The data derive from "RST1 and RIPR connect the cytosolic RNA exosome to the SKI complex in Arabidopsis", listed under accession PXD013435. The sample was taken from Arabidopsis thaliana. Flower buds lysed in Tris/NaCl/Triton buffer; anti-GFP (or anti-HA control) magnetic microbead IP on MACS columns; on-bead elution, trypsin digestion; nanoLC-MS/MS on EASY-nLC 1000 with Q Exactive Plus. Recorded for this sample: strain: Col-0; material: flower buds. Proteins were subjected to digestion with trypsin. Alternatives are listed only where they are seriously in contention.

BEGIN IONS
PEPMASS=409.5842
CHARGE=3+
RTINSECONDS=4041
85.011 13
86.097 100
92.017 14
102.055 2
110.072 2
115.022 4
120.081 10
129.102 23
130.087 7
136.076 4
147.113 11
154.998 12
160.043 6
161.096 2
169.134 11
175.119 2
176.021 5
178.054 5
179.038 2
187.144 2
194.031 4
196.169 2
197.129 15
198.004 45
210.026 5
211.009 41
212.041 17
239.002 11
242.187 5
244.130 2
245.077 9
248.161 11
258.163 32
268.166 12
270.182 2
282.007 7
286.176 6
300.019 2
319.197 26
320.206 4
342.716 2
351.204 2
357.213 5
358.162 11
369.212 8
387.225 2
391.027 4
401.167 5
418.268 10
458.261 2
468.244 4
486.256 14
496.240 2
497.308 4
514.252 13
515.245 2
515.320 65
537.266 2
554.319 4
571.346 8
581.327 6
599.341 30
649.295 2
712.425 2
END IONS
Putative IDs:
#1 LKDEIIPVATK 0.99
Mods: none
Monoisotopic mass: 1225.7282 Da
Precursor mass error: +2.1 ppm
Matched intensity: 62%
Backbone bonds with an ion: 9 of 10
Order not shown by the fragments: L1-K2
Fragment matches: 86.097 L/I immonium, 102.055 E immonium, 129.102 y1-18, 130.087 y1-17, 147.113 y1, 169.134 PV-28 internal, 197.129 PV internal, 242.187 b2, 244.130 KD internal, 245.077 DE internal, 248.161 y2, 258.163 y5^2, 268.166 PVA internal, 319.197 y3, 357.213 b3, 358.162 DEI internal, 369.212 PVAT internal, 418.268 y4, 458.261 a4, 468.244 b4-18, 486.256 b4, 497.308 y5-18, 515.320 y5, 571.346 a5, 581.327 b5-18, 599.341 b5, 712.425 b6